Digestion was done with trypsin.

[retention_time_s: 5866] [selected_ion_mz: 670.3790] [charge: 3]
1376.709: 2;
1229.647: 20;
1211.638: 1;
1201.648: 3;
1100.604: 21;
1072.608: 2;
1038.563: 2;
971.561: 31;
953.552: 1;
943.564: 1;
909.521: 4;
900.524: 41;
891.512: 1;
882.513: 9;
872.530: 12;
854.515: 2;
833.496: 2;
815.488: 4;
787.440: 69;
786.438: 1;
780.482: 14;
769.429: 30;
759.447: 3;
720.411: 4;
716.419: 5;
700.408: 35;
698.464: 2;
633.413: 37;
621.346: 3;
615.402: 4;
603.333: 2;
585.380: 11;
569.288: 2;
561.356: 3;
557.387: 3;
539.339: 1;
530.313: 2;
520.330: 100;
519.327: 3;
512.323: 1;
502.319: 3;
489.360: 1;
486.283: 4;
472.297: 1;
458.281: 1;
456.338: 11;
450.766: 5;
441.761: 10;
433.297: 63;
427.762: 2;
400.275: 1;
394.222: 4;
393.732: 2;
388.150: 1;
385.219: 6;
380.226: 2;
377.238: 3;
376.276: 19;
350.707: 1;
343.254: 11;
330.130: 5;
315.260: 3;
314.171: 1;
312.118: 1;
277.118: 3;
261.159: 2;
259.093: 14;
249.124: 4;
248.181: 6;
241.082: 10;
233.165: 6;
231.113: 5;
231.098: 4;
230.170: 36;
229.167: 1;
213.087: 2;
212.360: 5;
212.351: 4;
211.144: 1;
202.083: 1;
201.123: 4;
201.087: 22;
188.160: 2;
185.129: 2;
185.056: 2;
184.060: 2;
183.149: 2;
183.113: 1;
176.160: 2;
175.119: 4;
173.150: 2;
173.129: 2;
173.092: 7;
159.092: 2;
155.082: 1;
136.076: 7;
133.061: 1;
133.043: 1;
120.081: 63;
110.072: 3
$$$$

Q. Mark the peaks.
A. 120.081: imm. F; 173.092: AE-CO internal; 173.129: SL-CO internal; 183.113: SL-H2O internal; 185.129: LA internal; 201.087: AE internal; 201.123: SL internal; 230.170: cleaved tag; 231.098: EE-CO internal; 233.165: FL-CO internal; 241.082: EE-H2O internal; 249.124: EF-CO internal; 259.093: EE internal; 261.159: FL internal; 277.118: EF internal; 312.118: AEE-H2O internal; 314.171: LAE internal; 315.260: a1; 330.130: AEE internal; 343.254: b1; 376.276: y1; 433.297: y2; 456.338: b2; 502.319: y3-H2O; 520.330: y3; 557.387: a3; 585.380: b3; 603.333: y9-NH3^2; 615.402: y4-H2O; 633.413: y4; 700.408: b4; 759.447: a5; 769.429: b5-H2O; 780.482: y5; 787.440: b5; 872.530: a6; 882.513: b6-H2O; 891.512: y6-H2O; 900.524: b6; 909.521: y6; 943.564: a7; 953.552: b7-H2O; 971.561: b7; 1038.563: y7; 1072.608: a8; 1100.604: b8; 1201.648: a9; 1211.638: b9-H2O; 1229.647: b9; 1376.709: b10

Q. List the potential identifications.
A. [TMT6plex]-LLEDSLAEEFLSGK[TMT6plex] (firm)

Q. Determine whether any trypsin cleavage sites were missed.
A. None present.

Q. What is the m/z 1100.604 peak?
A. m/z 1100.604: b8, the first 8 residues (LLEDSLAE), charge 1+.